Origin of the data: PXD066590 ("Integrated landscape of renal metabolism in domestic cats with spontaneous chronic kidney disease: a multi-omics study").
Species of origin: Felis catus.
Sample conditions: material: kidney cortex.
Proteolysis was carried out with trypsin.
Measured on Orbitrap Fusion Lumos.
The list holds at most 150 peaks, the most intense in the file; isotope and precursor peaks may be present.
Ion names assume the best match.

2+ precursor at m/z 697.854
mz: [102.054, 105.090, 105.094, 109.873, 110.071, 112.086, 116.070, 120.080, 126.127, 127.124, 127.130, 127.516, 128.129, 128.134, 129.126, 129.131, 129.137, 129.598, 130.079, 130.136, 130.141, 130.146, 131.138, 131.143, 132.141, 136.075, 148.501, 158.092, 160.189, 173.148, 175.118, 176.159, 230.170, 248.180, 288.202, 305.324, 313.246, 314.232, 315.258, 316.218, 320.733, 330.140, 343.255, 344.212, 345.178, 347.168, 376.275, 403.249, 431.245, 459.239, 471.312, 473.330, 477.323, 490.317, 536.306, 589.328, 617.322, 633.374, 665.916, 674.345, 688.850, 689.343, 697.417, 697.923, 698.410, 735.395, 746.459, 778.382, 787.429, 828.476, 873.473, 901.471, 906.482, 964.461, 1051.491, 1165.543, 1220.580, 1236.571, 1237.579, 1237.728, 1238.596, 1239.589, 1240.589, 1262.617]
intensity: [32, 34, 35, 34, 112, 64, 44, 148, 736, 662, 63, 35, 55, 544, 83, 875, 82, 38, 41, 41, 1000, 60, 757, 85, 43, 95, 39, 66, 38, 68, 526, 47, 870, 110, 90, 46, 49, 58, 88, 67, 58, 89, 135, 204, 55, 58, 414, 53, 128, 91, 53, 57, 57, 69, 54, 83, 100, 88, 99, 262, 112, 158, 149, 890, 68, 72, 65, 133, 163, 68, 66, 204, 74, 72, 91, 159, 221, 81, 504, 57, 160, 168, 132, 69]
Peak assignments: y1 +R (175.12), y3 +GD (347.17), y7 (778.38), y8 +W (964.46), y9 +S (1051.49), b1 +(tmt)-N (344.21), b2 +S (431.25), b3 +W (617.32), b4 +G (674.35), b5 +L (787.43), b6 +N (901.47), b9 +FGD (1220.58), y1-17 (158.09), y3-17 (330.14), a1 (316.22), a2 (403.25), a3 (589.33), a6 (873.47), p-18^2 (688.85), p-17^2 (689.34), R-17 immonium (112.09), F immonium (120.08), intact tag (230.17), reporter ion (126.13), reporter ion (127.12), reporter ion (127.13), reporter ion (128.13), reporter ion (128.13), reporter ion (129.13), reporter ion (129.13), reporter ion (129.14), reporter ion (130.14), reporter ion (130.14), reporter ion (130.15), reporter ion (131.14), reporter ion (131.14), reporter ion 13C (132.14)
ID: (tmt)-NSWGLNFGDR (99%)
Modifications: a TMT 6/10/11-plex tag on the N-terminus
Monoisotopic mass: 1393.6942 Da
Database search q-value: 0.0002
Neutral mass: 1393.693 Da
Order taken from the database: G8-D9